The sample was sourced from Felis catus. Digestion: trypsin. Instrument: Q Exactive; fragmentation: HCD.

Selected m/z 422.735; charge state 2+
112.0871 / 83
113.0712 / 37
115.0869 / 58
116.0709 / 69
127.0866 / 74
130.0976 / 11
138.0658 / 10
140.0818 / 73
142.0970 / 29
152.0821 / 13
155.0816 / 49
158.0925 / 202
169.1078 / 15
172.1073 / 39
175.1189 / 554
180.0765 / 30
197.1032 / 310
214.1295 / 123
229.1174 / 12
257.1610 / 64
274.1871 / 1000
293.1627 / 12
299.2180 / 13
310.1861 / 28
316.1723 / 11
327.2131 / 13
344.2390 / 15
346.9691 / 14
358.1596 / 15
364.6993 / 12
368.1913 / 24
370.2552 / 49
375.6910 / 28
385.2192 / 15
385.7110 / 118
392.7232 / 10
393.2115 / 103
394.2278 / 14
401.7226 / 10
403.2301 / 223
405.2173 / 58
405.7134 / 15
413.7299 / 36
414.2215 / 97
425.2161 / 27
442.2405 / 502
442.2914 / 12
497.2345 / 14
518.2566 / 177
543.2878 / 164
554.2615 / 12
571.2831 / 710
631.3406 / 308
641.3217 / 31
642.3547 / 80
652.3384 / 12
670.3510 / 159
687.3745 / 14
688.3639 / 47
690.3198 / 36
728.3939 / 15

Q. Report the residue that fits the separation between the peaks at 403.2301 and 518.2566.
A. It works out to 115.0265, which fits aspartate (D) (residue mass 115.0269).

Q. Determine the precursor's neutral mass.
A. (m/z − 1.00728) × 2 = 843.455 Da.

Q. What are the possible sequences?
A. GRLDEVR
Estimated confidence: 99%
Also possible: none

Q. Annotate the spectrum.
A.
R-NH3 immonium: 112.0871
y1-NH3: 158.0925
y1: 175.1189
b2-NH3: 197.1032
b2: 214.1295
int LD: 229.1174
y2-NH3: 257.1610
y2: 274.1871
a3: 299.2180
b3-NH3: 310.1861
y5++: 316.1723
b3: 327.2131
int LDE: 358.1596
y3-H2O: 385.2192
y6-NH3++: 385.7110
y6++: 394.2278
y3: 403.2301
p-H2O++: 413.7299
p-NH3++: 414.2215
b4-NH3: 425.2161
b4: 442.2405
y4: 518.2566
a5: 543.2878
b5-NH3: 554.2615
b5: 571.2831
y5: 631.3406
a6: 642.3547
b6-H2O: 652.3384
b6: 670.3510

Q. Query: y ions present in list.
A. y1, y2, y3, y4, y5 and y6.